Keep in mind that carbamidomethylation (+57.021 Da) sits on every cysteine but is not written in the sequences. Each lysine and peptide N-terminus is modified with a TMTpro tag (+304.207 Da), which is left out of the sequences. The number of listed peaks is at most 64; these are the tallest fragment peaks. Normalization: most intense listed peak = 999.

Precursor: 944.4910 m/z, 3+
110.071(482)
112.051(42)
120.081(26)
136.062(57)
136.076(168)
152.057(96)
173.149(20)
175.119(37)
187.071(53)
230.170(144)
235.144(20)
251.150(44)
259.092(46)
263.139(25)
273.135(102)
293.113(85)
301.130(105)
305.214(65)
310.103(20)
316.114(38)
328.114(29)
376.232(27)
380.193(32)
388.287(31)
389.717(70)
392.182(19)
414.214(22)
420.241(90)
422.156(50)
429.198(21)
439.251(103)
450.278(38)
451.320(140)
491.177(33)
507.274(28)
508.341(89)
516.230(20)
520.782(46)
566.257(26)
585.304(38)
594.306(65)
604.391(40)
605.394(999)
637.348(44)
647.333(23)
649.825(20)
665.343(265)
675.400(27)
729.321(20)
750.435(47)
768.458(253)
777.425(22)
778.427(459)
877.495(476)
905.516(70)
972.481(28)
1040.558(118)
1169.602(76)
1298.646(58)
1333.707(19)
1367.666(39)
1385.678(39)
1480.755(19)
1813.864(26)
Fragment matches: 451.32 = y1 +K, 508.34 = y2 +G, 605.39 = y3 +P, 768.46 = y4 +Y, 905.52 = y5 +H, 1333.71 = y9, 420.24 = b1 +D, 507.27 = b2 +S, 594.31 = b3 +S, 665.34 = b4 +A, 778.43 = b5 +I, 877.50 = b6 +V, 1040.56 = b7 +Y, 1169.60 = b8 +E, 1298.65 = b9 +E, 1385.68 = b10 +S, 1813.86 = b14, 647.33 = b4-H2O, 1367.67 = b10-H2O, 1480.76 = b11-H2O, 637.35 = a4, 750.44 = a5, 187.07 = int(GE), 235.14 = int(VY-CO), 251.15 = int(IH), 259.09 = int(EE), 263.14 = int(VY), 273.14 = int(HY-CO), 293.11 = int(YE), 301.13 = int(HY), 316.11 = int(GEE), 380.19 = int(EIH), 392.18 = int(VYE), 414.21 = int(IHY), 422.16 = int(YEE), 429.20 = int(LGEE), 110.07 = immonium H, 136.08 = immonium Y, 305.21 = cleaved tag
Match: DSSAIVYEESLGEEIHYPGK
Posterior probability: 99%
Precursor mass error: -0.4 ppm
Share of listed intensity explained: 82%
Bonds covered: 17 of 19
Source protein: Isoform 6 of Titin (TTN, Q8WZ42-6)

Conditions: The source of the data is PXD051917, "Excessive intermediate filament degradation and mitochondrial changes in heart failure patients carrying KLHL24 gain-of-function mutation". Taxon: Homo sapiens. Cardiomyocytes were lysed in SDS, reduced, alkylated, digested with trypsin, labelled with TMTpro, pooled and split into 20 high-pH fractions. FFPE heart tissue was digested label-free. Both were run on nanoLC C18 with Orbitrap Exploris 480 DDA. Digestion of the proteins employed trypsin. The spectra come from Orbitrap Exploris 480, and fragmentation was by HCD.